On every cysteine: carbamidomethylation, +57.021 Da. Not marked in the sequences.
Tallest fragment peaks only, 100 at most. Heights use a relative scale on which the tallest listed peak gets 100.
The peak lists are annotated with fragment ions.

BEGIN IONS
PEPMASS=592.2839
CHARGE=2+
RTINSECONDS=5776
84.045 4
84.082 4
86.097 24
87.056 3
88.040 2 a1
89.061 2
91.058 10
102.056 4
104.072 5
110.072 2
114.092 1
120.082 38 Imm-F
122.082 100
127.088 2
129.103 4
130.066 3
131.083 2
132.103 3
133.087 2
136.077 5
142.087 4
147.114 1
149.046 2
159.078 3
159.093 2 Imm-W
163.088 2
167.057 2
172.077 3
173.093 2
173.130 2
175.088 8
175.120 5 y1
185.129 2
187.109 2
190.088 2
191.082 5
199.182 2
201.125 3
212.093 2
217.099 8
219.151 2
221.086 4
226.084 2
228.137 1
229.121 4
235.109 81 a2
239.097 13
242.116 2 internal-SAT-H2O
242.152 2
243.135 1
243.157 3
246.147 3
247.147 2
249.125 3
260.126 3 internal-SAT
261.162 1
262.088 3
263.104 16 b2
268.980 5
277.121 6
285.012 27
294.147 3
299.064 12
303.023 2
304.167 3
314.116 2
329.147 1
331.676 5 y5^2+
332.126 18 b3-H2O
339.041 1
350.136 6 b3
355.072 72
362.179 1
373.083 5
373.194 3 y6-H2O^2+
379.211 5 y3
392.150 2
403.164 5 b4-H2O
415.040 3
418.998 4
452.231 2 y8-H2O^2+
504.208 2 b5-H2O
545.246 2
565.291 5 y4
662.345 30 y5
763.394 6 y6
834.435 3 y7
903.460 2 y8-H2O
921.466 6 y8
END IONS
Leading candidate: DFSATPWGFR
Confidence: very high, 99%
Also possible: none
Mods: none | Elemental formula: C56H74N14O15 | Theoretical neutral mass: 1182.5458 Da | Matched intensity: 36% | Bonds covered: 7 of 9 | Protein: PDZ domain protein (IscW_ISCW000210, B7P6T6) | Residues: 15-24 | Stretches of unproven order: D1-F2, G8-F9

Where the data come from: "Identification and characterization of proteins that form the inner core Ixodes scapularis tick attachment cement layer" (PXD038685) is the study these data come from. Species listed for the study: Ixodes scapularis and Oryctolagus cuniculus. The study identifies proteins forming the inner core layer of Ixodes scapularis attachment cement, aiming to find targets whose disruption would prevent tick feeding. Cement was isolated by laser-capture microdissection from cryosections of rabbit skin biopsies at sites where adult female ticks had been attached for 6 h or 24 h, and proteins were identified by LC-MS/MS, with unfed tick mouthparts used for comparison. Sample conditions: extract: urea protein extract, trypsin digest. Digested with trypsin. Data were collected on Q Exactive HF.